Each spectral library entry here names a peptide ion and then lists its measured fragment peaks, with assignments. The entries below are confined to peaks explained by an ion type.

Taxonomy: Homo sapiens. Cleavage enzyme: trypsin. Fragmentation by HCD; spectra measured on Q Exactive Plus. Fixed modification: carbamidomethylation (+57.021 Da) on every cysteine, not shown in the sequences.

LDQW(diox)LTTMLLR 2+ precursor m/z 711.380
101.07 489 Q immonium
104.05 196 M immonium
158.09 136 y1-NH3
159.09 290 W immonium
175.12 824 y1
201.12 466 a2
229.12 298 b2
288.20 251 y2
357.18 141 b3
401.29 151 y3
532.33 284 y4
575.24 178 b4
588.32 239 y9-H2O 2+
633.38 436 y5
734.43 999 y6
847.51 786 y7
1048.55 179 y8-NH3
1065.58 427 y8
1176.59 172 y9-NH3
1193.62 137 y9
1308.64 151 y10
Estimated confidence: fairly high, 90%